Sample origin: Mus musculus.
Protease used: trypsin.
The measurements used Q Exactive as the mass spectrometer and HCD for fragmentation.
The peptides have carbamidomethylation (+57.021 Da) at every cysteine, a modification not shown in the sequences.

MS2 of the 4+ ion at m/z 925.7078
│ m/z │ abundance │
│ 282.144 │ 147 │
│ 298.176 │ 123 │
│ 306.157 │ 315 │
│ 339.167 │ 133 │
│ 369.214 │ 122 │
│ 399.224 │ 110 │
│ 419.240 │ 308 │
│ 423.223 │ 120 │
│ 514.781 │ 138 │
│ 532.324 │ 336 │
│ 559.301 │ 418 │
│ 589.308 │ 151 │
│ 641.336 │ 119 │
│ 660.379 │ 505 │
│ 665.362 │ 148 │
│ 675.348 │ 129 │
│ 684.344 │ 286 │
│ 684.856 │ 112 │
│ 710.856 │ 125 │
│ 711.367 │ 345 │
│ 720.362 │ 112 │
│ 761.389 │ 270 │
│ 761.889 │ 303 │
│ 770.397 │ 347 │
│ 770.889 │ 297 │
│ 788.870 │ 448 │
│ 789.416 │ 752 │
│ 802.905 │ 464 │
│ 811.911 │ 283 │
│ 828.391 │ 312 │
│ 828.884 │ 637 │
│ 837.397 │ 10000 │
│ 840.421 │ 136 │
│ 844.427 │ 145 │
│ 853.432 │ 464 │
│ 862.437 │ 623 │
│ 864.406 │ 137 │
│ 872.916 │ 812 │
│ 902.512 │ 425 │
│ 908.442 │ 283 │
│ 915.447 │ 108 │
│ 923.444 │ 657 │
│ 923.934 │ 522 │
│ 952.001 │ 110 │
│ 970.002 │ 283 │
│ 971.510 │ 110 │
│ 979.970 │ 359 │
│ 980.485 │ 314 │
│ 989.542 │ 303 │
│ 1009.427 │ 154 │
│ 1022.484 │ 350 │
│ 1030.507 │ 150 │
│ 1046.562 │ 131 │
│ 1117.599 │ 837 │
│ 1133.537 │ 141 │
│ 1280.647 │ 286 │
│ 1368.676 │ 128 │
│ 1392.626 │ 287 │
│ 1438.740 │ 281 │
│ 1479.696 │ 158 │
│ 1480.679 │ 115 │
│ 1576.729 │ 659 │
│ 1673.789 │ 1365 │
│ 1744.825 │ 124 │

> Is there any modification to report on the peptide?
Yes; a diglycine remnant of ubiquitin on K32.

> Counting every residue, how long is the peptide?
35 amino acid residues.

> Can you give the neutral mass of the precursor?
Evaluating 4 × (m/z − 1.00728) gives 3698.802 Da.

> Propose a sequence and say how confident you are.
{"PAHILQEISGAYSATTTITAPPSGGQQNGGEK(gg)FEK": "99%"}

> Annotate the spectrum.
423.223 [y3], 665.362 [y4], 908.442 [y7], 1022.484 [y8], 1392.626 [y12], 1479.696 [y13], 1576.729 [y14], 788.870 [y14++], 1673.789 [y15], 837.397 [y15++], 1744.825 [y16], 872.916 [y16++], 923.444 [y17++], 979.970 [y18++], 1030.507 [y19++], 306.157 [b3], 419.240 [b4], 532.324 [b5], 660.379 [b6], 789.416 [b7], 902.512 [b8], 989.542 [b9], 1046.562 [b10], 1117.599 [b11], 559.301 [b11++], 1280.647 [b12], 684.344 [b13++], 1438.740 [b14], 770.397 [b15++], 1133.537 [y9-NH3], 828.391 [y15-H2O++], 828.884 [y15-NH3++], 864.406 [y16-NH3++], 514.781 [b10-H2O++], 675.348 [b13-H2O++], 710.856 [b14-H2O++], 711.367 [b14-NH3++], 761.389 [b15-H2O++], 761.889 [b15-NH3++], 811.911 [b16-H2O++], 862.437 [b17-H2O++], 970.002 [b19-NH3++], 282.144 [internal PPS], 339.167 [internal PPSG]

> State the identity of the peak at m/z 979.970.
The peak at m/z 979.970 is y18++: the last 18 residues (ITAPPSGGQQNGGEKFEK), charge 2+.

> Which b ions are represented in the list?
b3, b4, b5, b6, b7, b8, b9, b10, b11, b12, b13, b14 and b15.

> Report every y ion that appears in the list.
y3, y4, y7, y8, y12, y13, y14, y15, y16, y17, y18 and y19.